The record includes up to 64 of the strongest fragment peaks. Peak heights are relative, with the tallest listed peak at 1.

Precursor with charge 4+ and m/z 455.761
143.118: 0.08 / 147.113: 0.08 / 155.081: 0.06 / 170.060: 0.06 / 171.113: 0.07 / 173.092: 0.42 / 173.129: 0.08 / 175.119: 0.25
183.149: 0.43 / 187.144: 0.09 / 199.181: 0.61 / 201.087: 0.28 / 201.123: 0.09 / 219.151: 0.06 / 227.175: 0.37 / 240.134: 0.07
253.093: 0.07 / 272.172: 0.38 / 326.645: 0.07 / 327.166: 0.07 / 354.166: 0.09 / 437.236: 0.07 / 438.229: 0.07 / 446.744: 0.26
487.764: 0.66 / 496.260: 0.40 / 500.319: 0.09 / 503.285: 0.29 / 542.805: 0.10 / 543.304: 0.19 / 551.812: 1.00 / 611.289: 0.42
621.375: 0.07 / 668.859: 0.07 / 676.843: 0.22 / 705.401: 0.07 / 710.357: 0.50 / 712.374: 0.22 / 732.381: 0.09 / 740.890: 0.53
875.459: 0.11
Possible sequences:
#1 ILIGSSFPLSGGRRMTK - secure
Theoretical neutral mass: 1819.0138 Da
Species: Equus caballus
Measured neutral mass: 1819.015 Da
Residues the ladder does not order: S6-F7, S10-T16
Fragment annotation:
143.118: 0.08 "internal IG-CO" / 147.113: 0.08 "y1" / 155.081: 0.06 "n/a" / 170.060: 0.06 "n/a" / 171.113: 0.07 "internal IG" / 173.092: 0.42 "n/a" / 173.129: 0.08 "internal LS-CO" / 175.119: 0.25 "n/a"
183.149: 0.43 "n/a" / 187.144: 0.09 "n/a" / 199.181: 0.61 "a2" / 201.087: 0.28 "n/a" / 201.123: 0.09 "internal LS" / 219.151: 0.06 "n/a" / 227.175: 0.37 "b2" / 240.134: 0.07 "n/a"
253.093: 0.07 "n/a" / 272.172: 0.38 "n/a" / 326.645: 0.07 "n/a" / 327.166: 0.07 "n/a" / 354.166: 0.09 "n/a" / 437.236: 0.07 "n/a" / 438.229: 0.07 "y8-NH3(2+)" / 446.744: 0.26 "y8(2+)"
487.764: 0.66 "n/a" / 496.260: 0.40 "n/a" / 500.319: 0.09 "n/a" / 503.285: 0.29 "y9(2+)" / 542.805: 0.10 "y10-H2O(2+)" / 543.304: 0.19 "y10-NH3(2+)" / 551.812: 1.00 "y10(2+)" / 611.289: 0.42 "n/a"
621.375: 0.07 "n/a" / 668.859: 0.07 "y12(2+)" / 676.843: 0.22 "n/a" / 705.401: 0.07 "n/a" / 710.357: 0.50 "n/a" / 712.374: 0.22 "y13(2+)" / 732.381: 0.09 "y14-NH3(2+)" / 740.890: 0.53 "y14(2+)"
875.459: 0.11 "y8-NH3"

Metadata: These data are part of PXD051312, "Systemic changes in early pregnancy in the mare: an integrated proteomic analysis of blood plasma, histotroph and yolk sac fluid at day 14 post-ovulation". The sample was prepared from Equus caballus. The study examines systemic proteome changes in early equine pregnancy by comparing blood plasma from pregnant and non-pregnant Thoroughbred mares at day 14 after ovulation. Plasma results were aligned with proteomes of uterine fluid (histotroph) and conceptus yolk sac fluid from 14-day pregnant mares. Enzyme: trypsin. The peptide ions were fragmented by HCD.